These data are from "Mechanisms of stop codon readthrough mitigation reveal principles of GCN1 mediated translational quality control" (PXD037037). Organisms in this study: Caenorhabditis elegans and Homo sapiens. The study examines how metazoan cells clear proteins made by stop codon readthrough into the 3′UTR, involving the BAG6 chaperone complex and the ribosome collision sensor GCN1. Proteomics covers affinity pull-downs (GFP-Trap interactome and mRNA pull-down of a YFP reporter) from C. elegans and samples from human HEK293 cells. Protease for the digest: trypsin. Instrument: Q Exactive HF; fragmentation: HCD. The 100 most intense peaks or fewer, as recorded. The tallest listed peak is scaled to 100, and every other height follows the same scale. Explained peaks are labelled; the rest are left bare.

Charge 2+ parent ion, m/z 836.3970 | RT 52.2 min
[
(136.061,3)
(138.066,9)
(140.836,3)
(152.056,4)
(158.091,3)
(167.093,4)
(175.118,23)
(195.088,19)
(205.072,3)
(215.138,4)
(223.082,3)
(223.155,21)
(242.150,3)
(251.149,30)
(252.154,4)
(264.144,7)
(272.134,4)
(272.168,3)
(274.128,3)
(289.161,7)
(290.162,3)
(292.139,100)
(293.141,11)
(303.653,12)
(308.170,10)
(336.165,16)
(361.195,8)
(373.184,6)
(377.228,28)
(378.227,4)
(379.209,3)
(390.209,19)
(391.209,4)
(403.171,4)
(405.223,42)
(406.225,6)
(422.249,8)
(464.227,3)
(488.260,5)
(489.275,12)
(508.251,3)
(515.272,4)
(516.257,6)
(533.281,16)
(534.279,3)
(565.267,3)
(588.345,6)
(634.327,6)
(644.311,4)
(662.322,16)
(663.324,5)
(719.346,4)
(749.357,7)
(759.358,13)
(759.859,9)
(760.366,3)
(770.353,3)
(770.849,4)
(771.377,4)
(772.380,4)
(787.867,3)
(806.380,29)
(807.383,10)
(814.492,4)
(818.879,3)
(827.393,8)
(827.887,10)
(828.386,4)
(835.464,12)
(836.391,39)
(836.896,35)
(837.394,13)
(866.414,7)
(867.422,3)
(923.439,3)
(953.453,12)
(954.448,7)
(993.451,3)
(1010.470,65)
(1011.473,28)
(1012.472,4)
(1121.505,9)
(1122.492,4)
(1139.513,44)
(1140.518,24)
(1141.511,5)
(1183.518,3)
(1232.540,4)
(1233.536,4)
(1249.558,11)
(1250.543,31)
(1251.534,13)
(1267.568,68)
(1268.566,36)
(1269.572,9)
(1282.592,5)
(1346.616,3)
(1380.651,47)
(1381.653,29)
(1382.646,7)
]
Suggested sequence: no confident match
Precursor neutral mass: 1670.779 Da